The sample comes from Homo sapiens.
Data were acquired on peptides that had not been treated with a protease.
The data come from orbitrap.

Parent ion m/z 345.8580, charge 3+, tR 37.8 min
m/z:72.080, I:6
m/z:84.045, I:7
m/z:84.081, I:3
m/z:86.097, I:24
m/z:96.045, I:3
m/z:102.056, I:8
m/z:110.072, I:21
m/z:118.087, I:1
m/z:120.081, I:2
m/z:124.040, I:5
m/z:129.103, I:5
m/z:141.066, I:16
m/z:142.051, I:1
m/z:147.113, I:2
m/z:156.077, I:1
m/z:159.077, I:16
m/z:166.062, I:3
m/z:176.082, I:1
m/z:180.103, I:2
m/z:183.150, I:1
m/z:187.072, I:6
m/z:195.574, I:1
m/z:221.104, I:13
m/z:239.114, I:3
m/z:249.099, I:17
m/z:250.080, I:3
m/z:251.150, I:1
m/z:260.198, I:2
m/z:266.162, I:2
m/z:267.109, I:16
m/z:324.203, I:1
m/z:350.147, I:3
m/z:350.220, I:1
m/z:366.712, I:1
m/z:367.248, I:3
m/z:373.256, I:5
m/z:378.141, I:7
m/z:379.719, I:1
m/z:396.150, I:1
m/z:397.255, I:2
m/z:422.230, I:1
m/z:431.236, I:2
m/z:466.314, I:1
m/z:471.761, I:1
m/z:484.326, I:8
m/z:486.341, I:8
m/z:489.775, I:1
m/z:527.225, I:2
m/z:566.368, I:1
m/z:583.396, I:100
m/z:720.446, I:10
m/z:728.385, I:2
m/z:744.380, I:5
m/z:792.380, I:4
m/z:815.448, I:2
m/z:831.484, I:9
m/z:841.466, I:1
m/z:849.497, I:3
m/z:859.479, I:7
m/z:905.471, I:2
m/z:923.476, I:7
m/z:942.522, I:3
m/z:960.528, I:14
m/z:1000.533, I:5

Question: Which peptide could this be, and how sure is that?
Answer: GEEHPIRVV (prob. 99%)

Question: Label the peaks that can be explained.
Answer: {"immonium V": 72.080, "immonium E-H2O": 84.045, "immonium L/I": 86.097, "immonium E": 102.056, "immonium H": 110.072, "y1": 118.087, "a2": 159.077, "b2": 187.072, "int EH-CO": 239.114, "int EH-H2O": 249.099, "int EH": 267.109, "int PIR": 367.248, "y3": 373.256, "int EEH-H2O": 378.141, "int EEH": 396.150, "int PIRV": 466.314, "y4": 486.341, "y8^2+": 489.775, "y5-NH3": 566.368, "y5": 583.396, "y6": 720.446, "y7-H2O": 831.484, "y7": 849.497, "y8-H2O": 960.528}